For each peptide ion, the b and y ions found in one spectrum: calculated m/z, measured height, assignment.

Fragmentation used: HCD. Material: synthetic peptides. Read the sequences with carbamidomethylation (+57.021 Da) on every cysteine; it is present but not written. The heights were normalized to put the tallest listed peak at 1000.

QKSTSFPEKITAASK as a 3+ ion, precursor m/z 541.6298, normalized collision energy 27
<pre>
147.113 102 (y1)
234.145 95 (y2)
257.161 19 (b2)
305.182 25 (y3)
344.193 18 (b3)
359.727 84 (y7^2)
376.219 46 (y4)
472.774 462 (y9^2)
477.267 160 (y5)
532.273 89 (b5)
546.308 120 (y10^2)
589.824 115 (y11^2)
590.351 279 (y6)
640.348 169 (y12^2)
679.341 34 (b6)
683.864 1000 (y13^2)
695.372 22 (b13^2)
718.446 98 (y7)
738.888 38 (b14^2)
747.912 66 (y14^2)
847.488 54 (y8)
944.541 153 (y9)
</pre>

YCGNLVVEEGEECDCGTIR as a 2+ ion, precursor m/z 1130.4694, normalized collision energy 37
<pre>
175.119 331 (y1)
288.203 42 (y2)
324.101 381 (b2)
381.123 64 (b3)
446.272 155 (y4)
495.166 191 (b4)
606.303 1000 (y5)
608.250 214 (b5)
721.330 130 (y6)
881.360 267 (y7)
1010.403 227 (y8)
1139.446 46 (y9)
1196.467 603 (y10)
1325.510 389 (y11)
1454.552 484 (y12)
1553.621 609 (y13)
1652.689 219 (y14)
</pre>

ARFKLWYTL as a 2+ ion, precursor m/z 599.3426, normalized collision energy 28
<pre>
132.102 112 (y1)
228.146 93 (b2)
233.150 931 (y2)
375.214 34 (b3)
396.213 192 (y3)
401.740 193 (b6^2)
483.271 1000 (b7^2)
503.309 235 (b4)
533.795 917 (b8^2)
582.292 76 (y4)
616.393 477 (b5)
802.472 919 (b6)
965.536 926 (b7)
970.540 71 (y7)
1066.583 51 (b8)
</pre>

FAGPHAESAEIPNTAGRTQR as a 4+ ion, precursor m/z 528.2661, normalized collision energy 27
<pre>
175.119 9 (y1)
219.113 47 (b2)
255.627 9 (b5^2)
276.134 4 (b3)
309.178 3 (y5^2)
334.181 187 (y9^3)
344.696 3 (y6^2)
355.666 7 (b7^2)
371.876 14 (y10^3)
395.220 19 (y7^2)
399.182 10 (b8^2)
434.701 8 (b9^2)
452.241 46 (y8^2)
499.222 58 (b10^2)
500.768 1000 (y9^2)
510.246 10 (b5)
555.764 4 (b11^2)
557.310 109 (y10^2)
579.959 66 (y16^3)
581.283 8 (b6)
612.310 21 (y17^3)
621.831 101 (y11^2)
631.317 279 (y18^3)
654.996 253 (y19^3)
657.350 32 (y12^2)
700.866 48 (y13^2)
710.326 18 (b7)
765.387 32 (y14^2)
797.358 23 (b8)
800.906 47 (y15^2)
868.395 47 (b9)
997.437 233 (b10)
1110.521 37 (b11)
1807.872 2 (b18)
</pre>

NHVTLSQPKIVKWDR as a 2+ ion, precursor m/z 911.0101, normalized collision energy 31
<pre>
175.119 214 (y1)
252.109 1000 (b2)
290.146 32 (y2)
351.178 600 (b3)
452.225 190 (b4)
476.225 62 (y3)
565.309 81 (b5)
604.320 93 (y4)
628.859 17 (y10^2)
652.341 69 (b6)
703.389 94 (y5)
735.925 75 (y12^2)
780.400 73 (b7)
785.459 104 (y13^2)
816.473 41 (y6)
853.989 68 (y14^2)
944.568 22 (y7)
1041.620 432 (y8)
1118.632 19 (b10)
1169.679 123 (y9)
1217.700 26 (b11)
1256.711 297 (y10)
1345.795 10 (b12)
1369.795 159 (y11)
1470.843 367 (y12)
1569.911 130 (y13)
1646.901 25 (b14)
</pre>

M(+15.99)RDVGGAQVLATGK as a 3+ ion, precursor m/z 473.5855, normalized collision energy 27
<pre>
147.113 86 (y1)
204.134 206 (y2)
245.155 46 (y5^2)
259.623 10 (b4^2)
288.134 60 (b5^2)
294.689 39 (y6^2)
304.144 16 (b2)
305.182 332 (y3)
316.645 156 (b6^2)
352.163 332 (b7^2)
358.719 52 (y7^2)
376.219 570 (y4)
394.237 12 (y8^2)
416.193 289 (b8^2)
419.171 56 (b3)
465.727 110 (b9^2)
489.303 1000 (y5)
518.239 103 (b4)
522.269 24 (b10^2)
575.261 248 (b5)
588.372 896 (y6)
608.311 13 (b12^2)
632.282 905 (b6)
703.319 586 (b7)
716.430 284 (y7)
831.378 499 (b8)
844.489 13 (y9)
901.510 15 (y10)
930.446 103 (b9)
</pre>

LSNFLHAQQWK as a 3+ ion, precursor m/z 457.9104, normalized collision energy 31
<pre>
147.113 653 (y1)
201.123 519 (b2)
333.192 588 (y2)
399.206 714 (y6^2)
455.748 196 (y7^2)
456.240 435 (b8^2)
461.251 284 (y3)
529.283 104 (y8^2)
586.304 166 (y9^2)
589.309 267 (y4)
613.309 133 (b10^2)
629.820 200 (y10^2)
660.346 1000 (y5)
712.378 51 (b6)
797.405 1000 (y6)
910.489 250 (y7)
911.473 717 (b8)
</pre>

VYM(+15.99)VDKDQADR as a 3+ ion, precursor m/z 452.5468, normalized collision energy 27
<pre>
175.119 80 (y1)
181.095 1 (y3^2)
245.124 3 (y4^2)
263.139 105 (b2)
290.146 22 (y2)
302.638 3 (y5^2)
361.183 57 (y3)
366.685 63 (y6^2)
410.174 41 (b3)
424.199 133 (y7^2)
434.199 4 (b7^2)
473.733 316 (y8^2)
489.242 84 (y4)
498.229 5 (b8^2)
509.243 3 (b4)
547.251 1000 (y9^2)
604.269 117 (y5)
624.270 3 (b5)
628.782 586 (y10^2)
732.363 54 (y6)
847.390 98 (y7)
867.392 1 (b7)
946.459 46 (y8)
</pre>

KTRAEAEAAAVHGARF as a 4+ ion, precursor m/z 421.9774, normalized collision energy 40
<pre>
166.086 16 (y1)
230.150 3 (b2)
293.669 11 (b5^2)
294.156 724 (y5^2)
322.187 26 (y2)
329.188 42 (b6^2)
343.690 65 (y6^2)
379.209 57 (y7^2)
386.251 6 (b3)
393.224 67 (y3)
393.709 50 (b7^2)
414.727 52 (y8^2)
429.227 154 (b8^2)
450.246 1000 (y4)
457.288 5 (b4)
464.746 74 (b9^2)
485.920 3 (y14^3)
500.265 13 (b10^2)
507.274 7 (b15^3)
514.767 4 (y10^2)
519.602 23 (y15^3)
586.331 28 (b5)
587.305 616 (y5)
657.368 35 (b6)
686.373 129 (y6)
757.410 88 (y7)
786.410 30 (b7)
828.448 42 (y8)
857.448 42 (b8)
899.485 21 (y9)
928.485 30 (b9)
999.522 23 (b10)
1028.527 4 (y10)
</pre>

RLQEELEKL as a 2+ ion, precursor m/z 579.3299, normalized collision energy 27
<pre>
132.102 17 (y1)
260.197 211 (y2)
270.192 7 (b2)
328.672 13 (b5^2)
389.239 34 (y3)
398.251 22 (b3)
502.324 26 (y4)
513.783 26 (b8^2)
527.294 40 (b4)
631.366 19 (y5)
656.336 164 (b5)
769.420 304 (b6)
898.463 1000 (b7)
1001.551 7 (y8)
1026.558 66 (b8)
</pre>